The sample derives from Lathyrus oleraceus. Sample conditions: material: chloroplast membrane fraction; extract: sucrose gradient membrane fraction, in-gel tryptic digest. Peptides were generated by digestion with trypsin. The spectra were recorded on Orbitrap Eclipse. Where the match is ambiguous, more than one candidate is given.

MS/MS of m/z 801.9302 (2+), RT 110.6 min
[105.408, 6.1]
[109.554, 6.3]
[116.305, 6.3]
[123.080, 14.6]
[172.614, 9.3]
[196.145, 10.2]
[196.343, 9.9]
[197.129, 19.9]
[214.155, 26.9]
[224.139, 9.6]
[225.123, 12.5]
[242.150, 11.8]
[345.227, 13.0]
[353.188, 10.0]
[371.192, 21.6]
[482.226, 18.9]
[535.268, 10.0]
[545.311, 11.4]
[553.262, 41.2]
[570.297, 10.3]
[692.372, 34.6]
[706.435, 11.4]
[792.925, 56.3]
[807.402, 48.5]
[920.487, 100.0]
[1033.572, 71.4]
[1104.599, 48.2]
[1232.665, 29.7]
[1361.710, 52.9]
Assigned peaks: y3 +GLR (345.227); y5 +AE (545.311); y6 +F (692.372); y7 +D (807.402); y8 +L (920.487); y9 +I (1033.572); y10 +A (1104.599); y11 +Q (1232.665); y12 +E (1361.710); b2 +QL (242.150); b3 +E (371.192); b5 +QA (570.297); b2-H2O (224.139); b2-NH3 (225.123); b3-H2O (353.188); b4-NH3 (482.226); b5-NH3 (553.262); a2 (214.155); precursor-H2O(2+) (792.925)
Best hit: QLEQAILDFAEGLR
Probability correct: 99%
Also possible: -
Mods: none
Molecular formula: C71H115N19O23
Theoretical neutral mass: 1601.8413 Da
Bond coverage: 9 of 13
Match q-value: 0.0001
Protein match: Acyl-activating enzyme 16 (KIW84_071919, A0A9D4ZWQ7)
Location: 99-112
Species: Pisum sativum
Measured neutral mass: 1601.846 Da